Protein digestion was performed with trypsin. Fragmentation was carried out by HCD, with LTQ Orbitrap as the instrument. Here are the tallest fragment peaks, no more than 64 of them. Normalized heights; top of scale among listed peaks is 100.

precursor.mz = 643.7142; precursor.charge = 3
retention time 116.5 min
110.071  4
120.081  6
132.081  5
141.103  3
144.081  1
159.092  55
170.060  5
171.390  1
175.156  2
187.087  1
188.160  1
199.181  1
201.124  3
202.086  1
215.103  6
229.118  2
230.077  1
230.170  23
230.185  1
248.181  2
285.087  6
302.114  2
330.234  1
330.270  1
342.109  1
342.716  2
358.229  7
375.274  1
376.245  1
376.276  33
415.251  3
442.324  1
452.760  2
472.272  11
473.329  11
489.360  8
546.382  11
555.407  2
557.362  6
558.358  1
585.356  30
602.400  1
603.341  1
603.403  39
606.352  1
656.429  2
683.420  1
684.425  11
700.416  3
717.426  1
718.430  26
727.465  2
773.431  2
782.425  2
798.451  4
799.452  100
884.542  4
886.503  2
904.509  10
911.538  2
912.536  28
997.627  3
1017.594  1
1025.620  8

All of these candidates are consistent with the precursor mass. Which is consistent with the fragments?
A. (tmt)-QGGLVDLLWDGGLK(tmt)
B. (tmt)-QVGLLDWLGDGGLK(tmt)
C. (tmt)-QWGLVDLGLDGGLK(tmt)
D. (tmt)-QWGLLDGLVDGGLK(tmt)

Answer A: (tmt)-QGGLVDLLWDGGLK(tmt).

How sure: very strong
Peaks accounted for: b6 (799.452) | imm. W (159.092) | y4 (603.403) | y1 (376.276) | b4 (585.356) | b7 (912.536) | y5 (718.430) | whole tag (230.170) | b3 (472.272) | y3 (546.382) | b5 (684.425) | y6 (904.509) | b8 (1025.620) | y2 (489.360) | b1 (358.229) | a4 (557.362) | int(VD) (215.103) | a7 (884.542) | int(DL-CO) (201.124) | b2 (415.251) | y5-H2O (700.416) | a8 (997.627) | int(WD) (302.114) | int(DL) (229.118) | a5 (656.429) | b6-NH3 (782.425) | y6-H2O (886.503) | y6^2 (452.760) | a1 (330.234) | y7 (1017.594) | int(DGG) (230.077)